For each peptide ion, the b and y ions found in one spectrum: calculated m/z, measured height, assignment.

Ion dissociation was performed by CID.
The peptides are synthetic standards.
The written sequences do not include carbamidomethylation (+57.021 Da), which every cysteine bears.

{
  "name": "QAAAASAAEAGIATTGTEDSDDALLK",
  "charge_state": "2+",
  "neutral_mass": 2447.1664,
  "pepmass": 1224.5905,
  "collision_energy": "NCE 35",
  "mz": [373.281, 413.214, 444.318, 559.345, 571.283, 642.321, 674.372, 683.323, 761.404, 771.363, 839.413, 842.400, 876.431, 899.422, 1005.474, 1012.506, 1018.487, 1054.005, 1083.543, 1089.524, 1106.521, 1125.043, 1160.561, 1163.543, 1184.591, 1264.590, 1285.638, 1342.660, 1365.638, 1436.675, 1443.707, 1549.759, 1572.750, 1606.781, 1677.818, 1687.777, 1774.809, 1806.860, 1877.897, 1889.836, 1948.935],
  "y": [200, 200, 300, 500, 200, 300, 300, 200, 900, 900, 100, 1500, 1500, 1100, 1000, 2800, 100, 100, 2100, 100, 1300, 200, 1899, 5898, 1200, 3401, 600, 200, 5698, 10000, 400, 1200, 300, 5298, 2700, 400, 100, 1100, 1100, 100, 400],
  "ion": ["y3+", "b5+", "y4+", "y5+", "b7+", "b8+", "y6+", "y13++", "y7+", "b9+", "y17++", "b10+", "y8+", "b11+", "y9+", "b12+", "y21++", "y22++", "b13+", "y23++", "y10+", "y24++", "y25++", "y11+", "b14+", "y12+", "b15+", "b16+", "y13+", "y14+", "b17+", "y15+", "b18+", "y16+", "y17+", "b19+", "b20+", "y18+", "y19+", "b21+", "y20+"]
}

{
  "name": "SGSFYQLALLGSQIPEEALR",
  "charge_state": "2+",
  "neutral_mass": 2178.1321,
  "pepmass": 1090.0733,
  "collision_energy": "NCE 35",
  "mz": [359.240, 488.283, 617.325, 670.283, 714.378, 783.367, 819.465, 827.462, 854.404, 900.996, 955.521, 967.488, 1018.047, 1042.553, 1046.557, 1080.572, 1099.574, 1137.594, 1212.658, 1224.626, 1325.742, 1352.684, 1396.779, 1465.769, 1509.864, 1637.922, 1691.864, 1820.906],
  "y": [200, 500, 200, 100, 10000, 300, 300, 2900, 700, 100, 1400, 1600, 100, 2000, 200, 900, 5801, 700, 2700, 400, 1899, 1300, 1200, 5298, 500, 200, 100, 200],
  "ion": ["y3+", "y4+", "y5+", "b6+", "y6+", "b7+", "y15++", "y7+", "b8+", "y16++", "y8+", "b9+", "y18++", "y9+", "y19++", "b10+", "y10+", "b11+", "y11+", "b12+", "y12+", "b13+", "y13+", "b14+", "y14+", "y15+", "b16+", "b17+"]
}

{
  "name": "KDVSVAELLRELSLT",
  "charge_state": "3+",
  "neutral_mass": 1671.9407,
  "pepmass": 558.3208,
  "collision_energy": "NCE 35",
  "mz": [215.618, 233.150, 320.182, 478.277, 620.848, 677.390, 718.409, 720.906, 729.378, 777.448],
  "y": [200, 300, 1300, 100, 300, 10000, 200, 3701, 200, 8398],
  "ion": ["b4++", "y2+", "y3+", "b9++", "b11++", "b12++", "y6+", "b13++", "b7+", "b14++"]
}

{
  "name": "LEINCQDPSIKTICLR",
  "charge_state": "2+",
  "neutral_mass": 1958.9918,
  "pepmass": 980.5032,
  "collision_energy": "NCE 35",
  "mz": [448.234, 470.261, 544.318, 561.318, 630.292, 662.365, 745.876, 758.350, 790.460, 802.898, 859.440, 873.377, 903.544, 923.961, 990.576, 1057.462, 1087.629, 1170.546, 1202.656, 1330.715, 1399.689, 1490.745, 1512.773, 1604.788, 1785.887],
  "y": [400, 100, 200, 400, 200, 1000, 400, 100, 1200, 900, 2200, 2800, 200, 200, 100, 100, 10000, 400, 900, 400, 200, 300, 300, 100, 100],
  "ion": ["y3+", "b4+", "y9++", "y4+", "b5+", "y5+", "y12++", "b6+", "y6+", "y13++", "y14++", "b7+", "y7+", "y15++", "y8+", "b9+", "y9+", "b10+", "y10+", "y11+", "b12+", "y12+", "b13+", "y13+", "b15+"]
}

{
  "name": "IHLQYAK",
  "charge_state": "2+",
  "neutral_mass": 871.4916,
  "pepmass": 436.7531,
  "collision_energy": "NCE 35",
  "mz": [147.113, 218.150, 251.150, 363.700, 364.234, 380.211, 381.213, 492.293, 509.272, 622.356, 655.356, 726.393, 759.415],
  "y": [400, 200, 4800, 100, 1100, 7700, 2400, 500, 1100, 10000, 300, 1300, 500],
  "ion": ["y1+", "y2+", "b2+", "b6++", "b3+", "y6++", "y3+", "b4+", "y4+", "y5+", "b5+", "b6+", "y6+"]
}

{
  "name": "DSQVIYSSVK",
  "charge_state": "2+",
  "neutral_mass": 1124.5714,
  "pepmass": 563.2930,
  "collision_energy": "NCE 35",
  "mz": [203.066, 246.181, 331.125, 333.213, 420.245, 430.193, 462.263, 505.779, 543.277, 583.309, 696.393, 706.341, 793.373, 795.461, 880.405, 923.520, 979.473],
  "y": [200, 200, 1600, 1300, 2700, 4600, 2500, 300, 3501, 6699, 10000, 1801, 1100, 5200, 200, 600, 200],
  "ion": ["b2+", "y2+", "b3+", "y3+", "y4+", "b4+", "y8++", "y9++", "b5+", "y5+", "y6+", "b6+", "b7+", "y7+", "b8+", "y8+", "b9+"]
}

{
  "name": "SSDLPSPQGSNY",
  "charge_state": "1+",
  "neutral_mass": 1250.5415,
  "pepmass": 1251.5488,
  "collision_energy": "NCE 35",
  "mz": [665.289, 752.321, 812.378, 849.374, 869.400, 956.432, 962.458, 1070.475, 1077.485],
  "y": [7700, 400, 600, 10000, 300, 900, 1700, 1300, 400],
  "ion": ["y6+", "y7+", "b8+", "y8+", "b9+", "b10+", "y9+", "b11+", "y10+"]
}

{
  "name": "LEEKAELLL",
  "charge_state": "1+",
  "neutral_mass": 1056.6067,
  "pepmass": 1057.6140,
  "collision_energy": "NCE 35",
  "mz": [372.177, 500.271, 571.309, 686.445, 700.351, 813.435, 815.487, 926.519, 944.530],
  "y": [100, 300, 800, 300, 1300, 4199, 700, 10000, 200],
  "ion": ["b3+", "b4+", "b5+", "y6+", "b6+", "b7+", "y7+", "b8+", "y8+"]
}

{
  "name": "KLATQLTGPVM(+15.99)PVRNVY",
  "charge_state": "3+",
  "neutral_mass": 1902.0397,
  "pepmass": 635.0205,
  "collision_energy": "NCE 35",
  "mz": [182.081, 374.211, 378.734, 414.271, 447.729, 455.771, 497.263, 505.306, 542.330, 545.789, 551.294, 578.823, 624.824, 650.362, 655.414, 676.884, 681.366, 745.395, 747.415, 754.935, 756.461, 795.919, 811.956, 813.483, 831.438, 861.490, 894.450, 993.519, 1009.604, 1156.639],
  "y": [200, 1400, 100, 300, 1300, 300, 300, 800, 1899, 1200, 800, 3899, 500, 200, 500, 600, 400, 200, 7598, 600, 900, 200, 2300, 1100, 200, 10000, 1600, 100, 1000, 500],
  "ion": ["y1+", "y6++", "b7++", "b4+", "y7++", "b9++", "y8++", "b10++", "b5+", "y9++", "y4+", "b11++", "y11++", "y5+", "b6+", "b13++", "y12++", "y13++", "y6+", "b14++", "b7+", "y14++", "b15++", "b8+", "y15++", "b16++", "y7+", "y8+", "b10+", "b11+"]
}

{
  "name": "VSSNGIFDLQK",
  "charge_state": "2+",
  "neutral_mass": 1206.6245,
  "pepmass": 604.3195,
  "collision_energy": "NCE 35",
  "mz": [187.108, 275.171, 388.183, 445.204, 467.753, 503.282, 511.269, 554.785, 558.288, 650.351, 705.357, 763.435, 820.384, 933.468, 934.499, 1021.531, 1061.526, 1108.563],
  "y": [600, 500, 1700, 800, 200, 3501, 2000, 1801, 1801, 10000, 500, 4500, 4399, 400, 1801, 4299, 1100, 1100],
  "ion": ["b2+", "y2+", "b4+", "b5+", "y8++", "y4+", "y9++", "y10++", "b6+", "y5+", "b7+", "y6+", "b8+", "b9+", "y8+", "y9+", "b10+", "y10+"]
}

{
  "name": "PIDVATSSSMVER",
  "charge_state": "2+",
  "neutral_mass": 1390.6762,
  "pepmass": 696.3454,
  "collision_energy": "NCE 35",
  "mz": [211.144, 304.162, 326.171, 398.187, 403.230, 425.239, 496.277, 534.270, 591.277, 597.324, 621.302, 647.819, 684.356, 708.334, 771.388, 795.367, 858.420, 896.414, 967.451, 989.461, 1066.520, 1088.529, 1181.547, 1217.572, 1294.631],
  "y": [400, 600, 4199, 100, 800, 3000, 3101, 1300, 200, 1600, 2300, 400, 800, 3301, 500, 5498, 300, 9302, 10000, 200, 2000, 600, 5498, 500, 200],
  "ion": ["b2+", "y2+", "b3+", "y7++", "y3+", "b4+", "b5+", "y4+", "y11++", "b6+", "y5+", "y12++", "b7+", "y6+", "b8+", "y7+", "b9+", "y8+", "y9+", "b10+", "y10+", "b11+", "y11+", "b12+", "y12+"]
}